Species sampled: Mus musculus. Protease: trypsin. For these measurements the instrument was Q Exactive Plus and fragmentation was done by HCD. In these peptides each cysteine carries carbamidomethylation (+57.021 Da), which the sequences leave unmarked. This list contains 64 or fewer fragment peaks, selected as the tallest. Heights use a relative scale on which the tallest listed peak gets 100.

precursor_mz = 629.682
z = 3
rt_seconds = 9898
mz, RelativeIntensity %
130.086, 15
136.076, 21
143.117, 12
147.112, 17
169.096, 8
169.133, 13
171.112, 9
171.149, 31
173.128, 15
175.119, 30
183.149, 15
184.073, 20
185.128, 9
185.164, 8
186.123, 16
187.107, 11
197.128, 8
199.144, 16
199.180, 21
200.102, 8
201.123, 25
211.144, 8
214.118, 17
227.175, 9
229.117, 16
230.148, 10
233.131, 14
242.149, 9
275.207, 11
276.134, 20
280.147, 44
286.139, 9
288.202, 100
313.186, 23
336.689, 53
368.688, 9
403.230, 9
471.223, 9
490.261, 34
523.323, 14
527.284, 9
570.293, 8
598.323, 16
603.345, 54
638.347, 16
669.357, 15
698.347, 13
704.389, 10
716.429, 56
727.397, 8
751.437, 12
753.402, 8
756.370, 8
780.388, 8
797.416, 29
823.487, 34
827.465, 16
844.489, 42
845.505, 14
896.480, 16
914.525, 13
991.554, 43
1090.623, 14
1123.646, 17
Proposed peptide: VVNVDAAQVFQLLSDLR 0.99
Modifications: none
Formula: C84H139N23O26
Matched intensity: 59%
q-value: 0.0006
Protein's organism: Mus musculus
Observed mass: 1886.024 Da
Order not fixed by the main ion series: V4-D5
Peak labels: 171.15 (a2), 173.13 (LS-CO internal), 175.12 (y1), 186.12 (VN-CO internal), 199.14 (b2), 199.18 (LL-CO internal), 200.10 (AQ internal), 201.12 (LS internal), 214.12 (VN internal), 227.18 (LL internal), 229.12 (DL internal), 242.15 (QL internal), 276.13 (FQ internal), 286.14 (VDA internal), 288.20 (y2), 313.19 (b3), 403.23 (y3), 490.26 (y4), 527.28 (b5), 598.32 (b6), 603.35 (y5), 669.36 (b7), 716.43 (y6), 780.39 (b8-NH3), 797.42 (b8), 827.47 (y7-NH3), 844.49 (y7), 896.48 (b9), 991.55 (y8), 1090.62 (y9)